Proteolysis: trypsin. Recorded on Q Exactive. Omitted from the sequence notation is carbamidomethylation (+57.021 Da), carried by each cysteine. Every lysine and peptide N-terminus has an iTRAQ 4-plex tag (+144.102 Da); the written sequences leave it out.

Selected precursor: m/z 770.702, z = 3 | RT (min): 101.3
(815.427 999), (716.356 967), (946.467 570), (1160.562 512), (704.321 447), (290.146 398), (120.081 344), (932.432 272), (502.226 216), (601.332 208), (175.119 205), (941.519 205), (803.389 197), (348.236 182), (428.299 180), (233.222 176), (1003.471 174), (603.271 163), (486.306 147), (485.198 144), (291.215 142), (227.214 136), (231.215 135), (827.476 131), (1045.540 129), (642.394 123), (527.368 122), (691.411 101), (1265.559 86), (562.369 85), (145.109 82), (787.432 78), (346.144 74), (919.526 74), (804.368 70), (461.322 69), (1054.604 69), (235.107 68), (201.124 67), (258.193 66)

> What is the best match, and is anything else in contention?
LLDDDVMVDFAEVTTPDDR [secure, 99%]

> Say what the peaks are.
b6 = 815.427 | b5 = 716.356 | b7 = 946.467 | b9 = 1160.562 | y6 = 704.321 | y2 = 290.146 | Imm-F = 120.081 | y8 = 932.432 | y4 = 502.226 | b4 = 601.332 | y1 = 175.119 | y7 = 803.389 | y9 = 1003.471 | y5 = 603.271 | b3 = 486.306 | y4-NH3 = 485.198 | b8 = 1045.540 | y11 = 1265.559 | intact tag = 145.109 | a6 = 787.432 | int DVM = 346.144 | int VT = 201.124 | b1 = 258.193

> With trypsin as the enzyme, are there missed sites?
Count: 0.

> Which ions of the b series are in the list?
b1, b3, b4, b5, b6, b7, b8 and b9.

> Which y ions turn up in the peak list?
y1, y2, y4, y5, y6, y7, y8, y9 and y11.

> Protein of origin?
Class-II glutamine amidotransferase (yafJ, A0A1D3EPD2), residues 203 to 221 (shared; other genes: 1).